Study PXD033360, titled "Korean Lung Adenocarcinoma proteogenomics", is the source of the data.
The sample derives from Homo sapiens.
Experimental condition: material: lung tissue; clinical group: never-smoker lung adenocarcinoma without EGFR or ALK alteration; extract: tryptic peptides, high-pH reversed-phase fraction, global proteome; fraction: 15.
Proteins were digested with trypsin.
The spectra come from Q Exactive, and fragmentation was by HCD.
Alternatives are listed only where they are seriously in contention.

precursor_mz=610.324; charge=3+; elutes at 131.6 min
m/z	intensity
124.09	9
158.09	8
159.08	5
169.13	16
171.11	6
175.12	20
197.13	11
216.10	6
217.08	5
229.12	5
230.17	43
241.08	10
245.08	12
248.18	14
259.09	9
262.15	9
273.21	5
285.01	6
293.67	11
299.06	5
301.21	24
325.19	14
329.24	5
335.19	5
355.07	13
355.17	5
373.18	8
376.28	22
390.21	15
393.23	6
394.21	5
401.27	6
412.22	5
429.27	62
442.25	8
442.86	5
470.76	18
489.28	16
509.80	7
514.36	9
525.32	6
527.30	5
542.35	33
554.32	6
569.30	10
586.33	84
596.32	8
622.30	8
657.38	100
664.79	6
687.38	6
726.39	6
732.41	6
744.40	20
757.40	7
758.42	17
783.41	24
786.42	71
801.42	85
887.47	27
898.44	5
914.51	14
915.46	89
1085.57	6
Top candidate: (+229.16)-AQLDEELGGTPVQSR (high, 99%)
Molecular formula: C74[13C]4H130N21[15N]O28 | Calculated monoisotopic mass: 1827.9529 Da | Bonds covered: 14 of 14 | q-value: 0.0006 | Protein match: Gelsolin (GSN, P06396) | Species: Homo sapiens
Fragment matches:
y1-NH3+: 158.09
internal GT: 159.08
internal PV-CO: 169.13
internal LG: 171.11
y1+: 175.12
internal PV: 197.13
internal QS: 216.10
internal DE-CO: 217.08
internal LD: 229.12
tag ion: 230.17
internal EE-H2O: 241.08
internal DE: 245.08
internal EE: 259.09
y2+: 262.15
a1+: 273.21
y5++: 293.67
b1+: 301.21
internal PVQ: 325.19
y6-H2O++: 335.19
y3-NH3+: 373.18
y3+: 390.21
a2+: 401.27
internal PVQS: 412.22
b2+: 429.27
y4+: 489.28
a3+: 514.36
b3-NH3+: 525.32
b3+: 542.35
y5-NH3+: 569.30
y5+: 586.33
b4+: 657.38
y6+: 687.38
y7-H2O+: 726.39
y7+: 744.40
a5+: 758.42
y8-H2O+: 783.41
b5+: 786.42
y8+: 801.42
a6+: 887.47
b6-NH3+: 898.44
y9+: 914.51
b6+: 915.46
b8+: 1085.57